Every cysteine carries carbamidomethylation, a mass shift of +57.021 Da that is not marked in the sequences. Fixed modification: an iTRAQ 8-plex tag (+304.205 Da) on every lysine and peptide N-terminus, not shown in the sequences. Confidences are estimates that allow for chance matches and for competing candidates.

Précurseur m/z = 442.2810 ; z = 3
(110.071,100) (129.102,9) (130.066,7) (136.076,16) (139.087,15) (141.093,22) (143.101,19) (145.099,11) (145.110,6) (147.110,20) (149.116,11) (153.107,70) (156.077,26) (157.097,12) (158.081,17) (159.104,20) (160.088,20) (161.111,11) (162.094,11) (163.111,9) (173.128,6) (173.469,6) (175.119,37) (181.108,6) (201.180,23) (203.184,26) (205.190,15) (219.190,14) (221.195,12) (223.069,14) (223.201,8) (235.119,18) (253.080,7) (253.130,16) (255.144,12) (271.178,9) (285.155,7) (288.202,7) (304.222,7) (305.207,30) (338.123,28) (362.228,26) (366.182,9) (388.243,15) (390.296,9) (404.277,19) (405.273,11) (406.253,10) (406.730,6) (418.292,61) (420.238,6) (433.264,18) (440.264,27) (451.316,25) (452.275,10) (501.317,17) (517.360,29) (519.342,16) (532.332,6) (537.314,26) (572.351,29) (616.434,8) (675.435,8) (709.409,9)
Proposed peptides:
1. IVVHAGGVIR [0.99]
Modifications: only the fixed ones
Chemical formula: C53[13C]7H105N18[15N]O14
Precursor error: -6.2 ppm
Intensity explained: 28%
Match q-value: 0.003
Measured neutral mass: 1323.821 Da
Order not shown by the fragments: G6-V8
Explained peaks: 110.07 is imm. H | 418.29 is b1 | 175.12 is y1 | 517.36 is b2 | 572.35 is y6 | 501.32 is y5 | 709.41 is y7 | 271.18 is y2-NH3 | 390.30 is a1 | 616.43 is b3 | 288.20 is y2 | 285.16 is int(AGGV)

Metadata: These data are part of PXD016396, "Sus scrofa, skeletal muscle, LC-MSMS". Sample organism: Sus scrofa domesticus. Recorded for this sample: run type: fraction series; strain: Duroc x Landrace x Large White crossbred; material: longissimus dorsi skeletal muscle; multiplexed diets: control (1.31% lysine), lysine deficiency (0.83% lysine), lysine rescue, pooled reference; fraction: 12. Digest: trypsin. MS2 spectra: HCD, acquired on Orbitrap Fusion.